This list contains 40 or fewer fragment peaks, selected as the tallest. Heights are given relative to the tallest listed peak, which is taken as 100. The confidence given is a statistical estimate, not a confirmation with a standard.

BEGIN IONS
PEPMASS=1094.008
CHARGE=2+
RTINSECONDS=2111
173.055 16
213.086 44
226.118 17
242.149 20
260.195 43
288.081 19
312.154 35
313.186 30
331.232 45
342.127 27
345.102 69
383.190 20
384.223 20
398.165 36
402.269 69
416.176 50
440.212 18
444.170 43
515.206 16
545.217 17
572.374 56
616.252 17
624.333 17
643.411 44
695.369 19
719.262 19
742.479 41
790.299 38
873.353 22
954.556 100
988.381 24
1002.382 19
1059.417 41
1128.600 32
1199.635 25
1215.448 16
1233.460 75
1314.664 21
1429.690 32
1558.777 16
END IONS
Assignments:
b2	173.055
internal-PD	213.086
internal-AGL	242.149
y2	260.195
b3	288.081
internal-PDV	312.154
internal-AGLA	313.186
y3	331.232
b4	345.102
internal-PDVA	383.190
y4	402.269
a5	416.176
internal-PDVAG	440.212
b5	444.170
b6	515.206
y6	572.374
y7	643.411
y8	742.479
b9	873.353
y10	954.556
b10	988.381
b11	1059.417
y11	1128.600
y12	1199.635
b12-H2O	1215.448
b12	1233.460
y13	1314.664
y14	1429.690
Best hit: DGDGVADKDDAC[Propionamide]PDVAGLAALK
Reliability: fairly high, 90%
Modified residues: propionamide on C12
Explained intensity: 80%
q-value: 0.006
Measured neutral mass: 2186.001 Da
Residues whose order the peaks leave open: D1-G2, D7-K8, P13-D14, G17-L18, L21-K22

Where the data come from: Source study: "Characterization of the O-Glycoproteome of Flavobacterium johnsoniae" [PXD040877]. Origin (species): Flavobacterium johnsoniae UW101. Recorded for this sample: strain: UW101; material: soluble fraction; extract: SDS-PAGE gel bands, trypsin digest. The digestion used trypsin. Spectra were acquired on Orbitrap Fusion Lumos.